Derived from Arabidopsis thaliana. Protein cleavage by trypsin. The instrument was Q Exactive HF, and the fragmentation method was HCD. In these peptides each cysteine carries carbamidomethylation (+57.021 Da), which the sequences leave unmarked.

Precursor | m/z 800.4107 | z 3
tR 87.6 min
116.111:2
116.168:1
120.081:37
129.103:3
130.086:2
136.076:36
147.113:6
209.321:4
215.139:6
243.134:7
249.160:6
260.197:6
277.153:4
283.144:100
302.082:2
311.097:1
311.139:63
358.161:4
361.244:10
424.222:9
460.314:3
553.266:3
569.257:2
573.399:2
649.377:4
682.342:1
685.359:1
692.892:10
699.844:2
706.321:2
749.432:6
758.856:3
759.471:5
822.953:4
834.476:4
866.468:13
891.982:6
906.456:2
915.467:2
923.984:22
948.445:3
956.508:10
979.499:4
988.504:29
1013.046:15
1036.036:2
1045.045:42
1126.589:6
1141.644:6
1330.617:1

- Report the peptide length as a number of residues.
  Its length is 21 residues.

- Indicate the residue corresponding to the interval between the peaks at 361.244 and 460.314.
  The observed gap, 99.070, agrees with the residue mass of valine (V), 99.068.

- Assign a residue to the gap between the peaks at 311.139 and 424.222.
  Delta = 113.083; match: leucine or isoleucine (L/I) (residue mass 113.084).

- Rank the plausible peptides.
  FYLEDSM[+15.9949]ISRPGLDGEIVTIK
Confidence: 99%

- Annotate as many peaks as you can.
  120.081 immonium F
129.103 y1-H2O
130.086 y1-NH3
136.076 immonium Y
147.113 y1
215.139 internal TI
243.134 internal LE
249.160 internal YL-CO
260.197 y2
277.153 internal YL
283.144 a2
311.139 b2
358.161 internal LED
361.244 y3
424.222 b3
460.314 y4
553.266 b4
569.257 internal PGLDGE
573.399 y5
649.377 y12++
692.892 y13++
749.432 y14++
822.953 y15++
866.468 y16++
891.982 y17-CH4SO++
915.467 y17-NH3++
923.984 y17++
956.508 y18-CH4SO++
979.499 y18-H2O++
988.504 y18++
1013.046 y19-CH4SO++
1036.036 y19-H2O++
1045.045 y19++
1141.644 y11

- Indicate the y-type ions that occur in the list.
  y1, y2, y3, y4, y5, y11, y12, y13, y14, y15, y16, y17, y18 and y19.

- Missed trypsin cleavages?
  None present.

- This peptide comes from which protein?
  Nuclear transport factor 2 (NTF2) family protein with RNA binding (RRM-RBD-RNP motifs) domain-containing protein (At2g03640, F4IT98), residues 37 to 57; number of other genes with the same peptide: 3.

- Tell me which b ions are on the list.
  b2, b3 and b4.